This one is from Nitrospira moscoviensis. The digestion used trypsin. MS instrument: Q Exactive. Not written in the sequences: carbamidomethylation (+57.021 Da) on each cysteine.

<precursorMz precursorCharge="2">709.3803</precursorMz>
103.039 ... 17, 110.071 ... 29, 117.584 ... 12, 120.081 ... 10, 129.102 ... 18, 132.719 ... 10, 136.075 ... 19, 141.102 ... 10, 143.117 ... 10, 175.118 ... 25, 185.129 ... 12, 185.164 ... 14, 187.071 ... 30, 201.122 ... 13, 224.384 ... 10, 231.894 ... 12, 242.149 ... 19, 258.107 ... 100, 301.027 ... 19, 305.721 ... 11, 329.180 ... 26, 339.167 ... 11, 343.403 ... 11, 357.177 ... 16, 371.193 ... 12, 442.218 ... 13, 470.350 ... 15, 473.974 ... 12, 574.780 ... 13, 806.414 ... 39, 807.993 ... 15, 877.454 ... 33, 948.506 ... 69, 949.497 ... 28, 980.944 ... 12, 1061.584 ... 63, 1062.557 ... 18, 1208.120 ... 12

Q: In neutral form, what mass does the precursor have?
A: A neutral mass of 1416.746 Da follows from (m/z − 1.00728) × 2.

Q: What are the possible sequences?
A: ADAVLAASIFHFR - 99%

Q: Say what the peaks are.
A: 175.118 [y1], 948.506 [y8], 1061.584 [y9], 187.071 [b2], 258.107 [b3], 357.177 [b4], 442.218 [y3-NH3], 339.167 [b4-H2O], 329.180 [a4], 185.129 [internal LA], 201.122 [internal SI], 110.071 [immonium H], 120.081 [immonium F]

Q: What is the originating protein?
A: Imidazole glycerol phosphate synthase subunit HisF (hisF, A0A0K2G8I8), residues 221 to 233.

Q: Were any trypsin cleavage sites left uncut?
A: Missed sites: 0.

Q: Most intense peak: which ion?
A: m/z 258.107 corresponds to b3, i.e. the first 3 residues (ADA), charge 1+.